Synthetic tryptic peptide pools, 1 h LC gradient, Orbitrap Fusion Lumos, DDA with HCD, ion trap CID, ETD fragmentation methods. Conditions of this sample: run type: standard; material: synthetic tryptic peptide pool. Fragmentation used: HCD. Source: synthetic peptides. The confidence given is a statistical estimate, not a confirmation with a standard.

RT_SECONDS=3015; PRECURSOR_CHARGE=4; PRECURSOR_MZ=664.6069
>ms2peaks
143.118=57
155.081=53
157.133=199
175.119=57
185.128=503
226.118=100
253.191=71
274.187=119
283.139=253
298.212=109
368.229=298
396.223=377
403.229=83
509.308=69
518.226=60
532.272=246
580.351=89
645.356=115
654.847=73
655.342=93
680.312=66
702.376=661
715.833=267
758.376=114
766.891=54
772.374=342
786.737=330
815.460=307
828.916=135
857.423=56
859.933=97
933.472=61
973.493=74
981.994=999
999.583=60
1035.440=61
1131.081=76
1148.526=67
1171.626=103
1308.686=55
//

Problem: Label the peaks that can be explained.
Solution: 981.994: y(17)++, 702.376: y(6), 185.128: b(2), 396.223: int. PGAGI, 786.737: y(22)+++, 815.460: y(7), 283.139: int. PGAG, 532.272: y(4), 157.133: a(2), 828.916: b(16)++, 274.187: y(2), 645.356: y(5), 758.376: y(14)-NH3++, 298.212: b(3), 1171.626: y(11), 226.118: int. PGA, 859.933: y(15)++, 655.342: y(12)++ M+1, 403.229: y(3), 1131.081: y(21)++, 654.847: y(12)++, 933.472: y(16)++, 999.583: y(9), 175.119: y(1), 1308.686: y(12), 766.891: y(14)++, 155.081: int. PG

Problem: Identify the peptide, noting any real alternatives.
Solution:
1) LALPGAGIPFWSHHGDAILGLEEVR (99%)

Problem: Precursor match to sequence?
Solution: Since the calculated m/z is 664.6065, the error works out to +0.6 ppm.

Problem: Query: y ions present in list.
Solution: y1, y2, y3, y4, y5, y6, y7, y9, y11, y12, y14, y15, y16, y17, y21 and y22.